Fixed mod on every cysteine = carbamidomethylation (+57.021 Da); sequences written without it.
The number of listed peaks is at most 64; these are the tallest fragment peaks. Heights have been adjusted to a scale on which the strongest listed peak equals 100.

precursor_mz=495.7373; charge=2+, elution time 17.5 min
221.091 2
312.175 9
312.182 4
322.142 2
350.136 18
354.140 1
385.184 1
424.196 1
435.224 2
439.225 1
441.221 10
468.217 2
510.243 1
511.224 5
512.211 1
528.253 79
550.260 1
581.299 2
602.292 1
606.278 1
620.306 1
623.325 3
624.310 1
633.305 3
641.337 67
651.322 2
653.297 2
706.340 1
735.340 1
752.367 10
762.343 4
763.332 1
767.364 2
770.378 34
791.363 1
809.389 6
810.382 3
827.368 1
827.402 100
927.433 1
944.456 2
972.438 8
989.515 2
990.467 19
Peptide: YGEISEHR
Estimated confidence: 0.99
Modified residues: none
Elemental formula: C42H63N13O15
Mass error: +3.4 ppm
Share of listed intensity explained: 88%
Bond coverage: 6 of 7
Observed mass: 989.460 Da
Order taken from the database: H7-R8
Explained peaks: {"b2": 221.091, "y2": 312.175, "a3": 322.142, "b3": 350.136, "int SEH": 354.140, "y3-NH3": 424.196, "y3": 441.221, "y4-H2O": 510.243, "y4-NH3": 511.224, "y4": 528.253, "b5": 550.260, "y5-H2O": 623.325, "y5-NH3": 624.310, "y5": 641.337, "y6-H2O": 752.367, "y6": 770.378, "y7-H2O": 809.389, "y7-NH3": 810.382, "y7": 827.402, "parent": 990.467}

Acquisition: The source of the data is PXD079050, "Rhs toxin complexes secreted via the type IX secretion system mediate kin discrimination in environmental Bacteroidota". Sampled organism(s): Chryseobacterium nematophagum. Sample conditions: material: culture supernatant (secreted proteins); time: overnight culture; extract: TCA precipitation. Proteins were proteolysed with trypsin. The mass spectrometer used for acquisition was timsTOF HT.